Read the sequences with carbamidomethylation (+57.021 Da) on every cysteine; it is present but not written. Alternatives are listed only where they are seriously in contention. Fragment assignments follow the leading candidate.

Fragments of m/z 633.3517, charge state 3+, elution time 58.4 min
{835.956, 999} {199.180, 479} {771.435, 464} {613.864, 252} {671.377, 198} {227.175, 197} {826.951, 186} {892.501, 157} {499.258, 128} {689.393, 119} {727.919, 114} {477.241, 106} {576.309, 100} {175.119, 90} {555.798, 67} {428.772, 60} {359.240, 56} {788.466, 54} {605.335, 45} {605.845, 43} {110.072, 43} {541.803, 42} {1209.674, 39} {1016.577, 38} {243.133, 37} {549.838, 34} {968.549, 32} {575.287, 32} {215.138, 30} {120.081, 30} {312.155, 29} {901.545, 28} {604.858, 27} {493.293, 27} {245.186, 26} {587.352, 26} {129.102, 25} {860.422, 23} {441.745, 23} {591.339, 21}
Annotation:
| m/z | ion |
|---|---|
| 175.12 | y1 |
| 359.24 | y3 |
| 587.35 | y5 |
| 428.77 | y7++ |
| 493.29 | y8++ |
| 549.84 | y9++ |
| 613.86 | y10++ |
| 671.38 | y11++ |
| 727.92 | y12++ |
| 771.44 | y13++ |
| 835.96 | y14++ |
| 892.50 | y15++ |
| 227.18 | b2 |
| 968.55 | y8-NH3 |
| 604.86 | y10-H2O++ |
| 826.95 | y14-H2O++ |
| 199.18 | a2 |
| 215.14 | internal LE-CO |
| 243.13 | internal LE |
Proposed peptide: LLESLDQLELRVEALR at M+1
Assignment confidence: very likely, 90%
Theoretical neutral mass: 1896.0680 Da; Intensity explained: 77%; Bond coverage: 12 of 15; Species: Homo sapiens; Order not shown by the fragments: L10-R11, V12-E13, A14-L15

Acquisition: The origin of the sample is Homo sapiens. Digestion: trypsin. The fragmentation method was HCD.